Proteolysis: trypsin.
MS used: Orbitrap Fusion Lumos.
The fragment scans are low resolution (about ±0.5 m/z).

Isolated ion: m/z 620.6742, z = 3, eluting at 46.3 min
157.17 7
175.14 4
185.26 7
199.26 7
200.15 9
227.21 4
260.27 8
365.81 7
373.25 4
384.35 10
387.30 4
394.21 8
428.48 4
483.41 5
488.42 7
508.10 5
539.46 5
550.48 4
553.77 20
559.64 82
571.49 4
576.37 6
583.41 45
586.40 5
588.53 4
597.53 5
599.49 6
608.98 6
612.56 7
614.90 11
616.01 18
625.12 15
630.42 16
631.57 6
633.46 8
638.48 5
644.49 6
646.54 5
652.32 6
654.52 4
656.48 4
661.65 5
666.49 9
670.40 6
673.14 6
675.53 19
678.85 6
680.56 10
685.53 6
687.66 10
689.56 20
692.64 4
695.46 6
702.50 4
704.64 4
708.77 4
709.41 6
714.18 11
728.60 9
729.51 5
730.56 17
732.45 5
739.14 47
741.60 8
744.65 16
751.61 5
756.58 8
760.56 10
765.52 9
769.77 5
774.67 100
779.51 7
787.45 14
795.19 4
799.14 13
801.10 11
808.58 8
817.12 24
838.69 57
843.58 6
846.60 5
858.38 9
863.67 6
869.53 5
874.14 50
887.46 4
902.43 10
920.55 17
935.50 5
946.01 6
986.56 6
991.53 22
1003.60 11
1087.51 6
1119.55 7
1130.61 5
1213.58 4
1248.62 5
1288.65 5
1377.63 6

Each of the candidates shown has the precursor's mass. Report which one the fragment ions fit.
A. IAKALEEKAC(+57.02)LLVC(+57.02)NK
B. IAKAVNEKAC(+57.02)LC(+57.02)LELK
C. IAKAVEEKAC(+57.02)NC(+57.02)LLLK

The peptide is IAKAVEEKAC(+57.02)NC(+57.02)LLLK (C).

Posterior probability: 99%
Fragment assignments: 185.26 [b2], 260.27 [y2], 373.25 [y3], 384.35 [b4], 483.41 [b5], 559.64 [y14^3], 583.41 [y15^3], 612.56 [b6], 614.90 [prec-18^3], 616.01 [y10-18^2], 625.12 [y10^2], 646.54 [y5], 680.56 [y11-18^2], 687.66 [b12^2], 689.56 [y11^2], 739.14 [y12^2], 741.60 [b7], 744.65 [b13^2], 760.56 [y6], 765.52 [y13-18^2], 774.67 [y13^2], 801.10 [b14^2], 838.69 [y14^2], 869.53 [b8], 874.14 [y15^2], 902.43 [y7-18], 920.55 [y7], 991.53 [y8], 1119.55 [y9], 1248.62 [y10], 1377.63 [y11]